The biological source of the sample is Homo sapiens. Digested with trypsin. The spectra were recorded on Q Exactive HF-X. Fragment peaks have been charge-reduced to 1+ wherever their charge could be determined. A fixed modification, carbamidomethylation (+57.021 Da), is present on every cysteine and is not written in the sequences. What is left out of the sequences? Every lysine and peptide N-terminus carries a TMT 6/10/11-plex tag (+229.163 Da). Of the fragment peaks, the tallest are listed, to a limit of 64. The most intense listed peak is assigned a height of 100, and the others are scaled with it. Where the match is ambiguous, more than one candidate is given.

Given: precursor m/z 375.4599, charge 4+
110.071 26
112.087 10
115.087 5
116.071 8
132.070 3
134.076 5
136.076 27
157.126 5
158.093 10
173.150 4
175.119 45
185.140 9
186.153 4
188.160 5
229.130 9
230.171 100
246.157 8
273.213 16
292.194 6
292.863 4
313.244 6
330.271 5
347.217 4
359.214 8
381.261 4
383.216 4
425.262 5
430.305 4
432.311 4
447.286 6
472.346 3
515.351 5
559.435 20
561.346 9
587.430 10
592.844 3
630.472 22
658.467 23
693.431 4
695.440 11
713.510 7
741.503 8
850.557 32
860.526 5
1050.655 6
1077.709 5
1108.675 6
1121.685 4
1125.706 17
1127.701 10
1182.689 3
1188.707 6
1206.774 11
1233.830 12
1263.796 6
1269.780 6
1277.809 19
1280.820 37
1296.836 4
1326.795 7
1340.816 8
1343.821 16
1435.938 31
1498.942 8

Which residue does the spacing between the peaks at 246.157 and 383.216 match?
For a gap of 137.059, the match is histidine (H), with residue mass 137.059.

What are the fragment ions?
| m/z | ion |
|---|---|
| 110.07 | Imm-H |
| 112.09 | Imm-R-NH3 |
| 158.09 | y(1)-NH3 |
| 175.12 | y(1) |
| 229.13 | y(2)-NH3 |
| 230.17 | tag ion |
| 246.16 | y(2) |
| 273.21 | a(1) |
| 383.22 | y(3) |
| 630.47 | a(2) |
| 658.47 | b(2) |

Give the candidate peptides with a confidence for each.
#1 AKMPDDHAR - 95%